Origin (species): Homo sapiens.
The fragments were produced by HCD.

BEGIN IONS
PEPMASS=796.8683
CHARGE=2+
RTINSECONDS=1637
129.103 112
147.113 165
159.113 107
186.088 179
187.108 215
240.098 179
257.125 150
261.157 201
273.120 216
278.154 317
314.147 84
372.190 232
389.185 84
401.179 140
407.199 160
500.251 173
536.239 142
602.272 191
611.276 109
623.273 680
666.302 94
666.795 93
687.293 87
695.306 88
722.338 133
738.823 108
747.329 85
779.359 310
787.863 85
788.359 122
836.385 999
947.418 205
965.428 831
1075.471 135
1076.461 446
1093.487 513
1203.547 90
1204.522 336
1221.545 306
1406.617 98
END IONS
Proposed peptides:
  VSGQQQEGGVSEEMK	0.99
Mods: none
Chemical formula: C63H105N19O27S
Calculated mass: 1591.7148 Da
Share of listed intensity explained: 95%
Bonds covered: 13 of 14
Taxon: Homo sapiens
Neutral mass: 1591.722 Da
Peak identities: 129.103 = y(1)-H2O, 147.113 = y(1), 159.113 = a(2), 186.088 = GQ internal, 187.108 = b(2), 257.125 = QQ internal, 273.120 = SGQ internal, 278.154 = y(2), 314.147 = GQQ internal, 372.190 = b(4), 389.185 = y(3)-H2O, 401.179 = SGQQ internal, 407.199 = y(3), 500.251 = b(5), 536.239 = y(4), 602.272 = y(11)-H2O++, 611.276 = y(11)++, 623.273 = y(5), 666.302 = y(12)-H2O++, 666.795 = y(12)-NH3++, 695.306 = y(13)-NH3++, 722.338 = y(6), 738.823 = y(14)-NH3++, 747.329 = y(14)++, 779.359 = y(7), 787.863 = p-H2O++, 788.359 = p-NH3++, 836.385 = y(8), 947.418 = y(9)-H2O, 965.428 = y(9), 1075.471 = y(10)-H2O, 1076.461 = y(10)-NH3, 1093.487 = y(10), 1203.547 = y(11)-H2O, 1204.522 = y(11)-NH3, 1221.545 = y(11), 1406.617 = y(13)